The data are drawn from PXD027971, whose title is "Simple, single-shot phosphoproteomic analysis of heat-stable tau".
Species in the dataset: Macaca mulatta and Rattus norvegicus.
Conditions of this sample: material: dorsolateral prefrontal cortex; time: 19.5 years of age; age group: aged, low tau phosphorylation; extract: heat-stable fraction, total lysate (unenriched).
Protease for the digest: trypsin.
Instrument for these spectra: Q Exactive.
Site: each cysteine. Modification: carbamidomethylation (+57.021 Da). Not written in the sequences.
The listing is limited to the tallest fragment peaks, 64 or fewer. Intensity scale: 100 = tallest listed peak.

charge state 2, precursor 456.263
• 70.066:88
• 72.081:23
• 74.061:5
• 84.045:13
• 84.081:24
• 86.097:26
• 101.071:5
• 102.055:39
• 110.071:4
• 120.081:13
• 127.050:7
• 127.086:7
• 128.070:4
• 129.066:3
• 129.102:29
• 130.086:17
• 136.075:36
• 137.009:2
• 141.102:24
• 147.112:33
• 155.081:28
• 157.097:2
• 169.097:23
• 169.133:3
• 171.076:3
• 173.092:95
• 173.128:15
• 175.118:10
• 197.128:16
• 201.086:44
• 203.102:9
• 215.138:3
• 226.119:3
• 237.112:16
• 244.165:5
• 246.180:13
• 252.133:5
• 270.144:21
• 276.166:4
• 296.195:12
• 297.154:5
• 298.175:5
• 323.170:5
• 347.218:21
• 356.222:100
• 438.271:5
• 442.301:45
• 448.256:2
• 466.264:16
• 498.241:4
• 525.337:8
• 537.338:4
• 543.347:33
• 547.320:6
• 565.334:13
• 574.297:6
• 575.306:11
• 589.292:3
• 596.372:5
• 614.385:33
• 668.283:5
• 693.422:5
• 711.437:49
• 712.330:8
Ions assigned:
- 70.066: imm(P)
- 72.081: imm(V)
- 74.061: imm(T)
- 84.045: imm(E-18)
- 84.081: imm(K-17)
- 102.055: imm(E)
- 129.102: y(1)-18
- 130.086: y(1)-17
- 141.102: internal-PA-28
- 147.112: y(1)
- 169.097: internal-PA
- 169.133: internal-PV-28
- 173.092: a(2)
- 197.128: internal-PV
- 201.086: b(2)
- 246.180: y(2)
- 270.144: a(3)
- 296.195: internal-PVV
- 298.175: internal-TPV
- 347.218: y(7)-18^2
- 356.222: y(7)^2
- 442.301: y(4)
- 466.264: internal-PATPV
- 525.337: y(5)-18
- 543.347: y(5)
- 565.334: internal-PATPVV
- 596.372: y(6)-18
- 614.385: y(6)
- 693.422: y(7)-18
- 711.437: y(7)
Possible peptides:
1) AEPATPVVK [confident]
Formula: C41H70N10O13
Matched intensity: 76%
Bond coverage: 6 of 8
Neutral mass: 910.511 Da
Order not fixed by the main ion series: A1-E2, P6-V7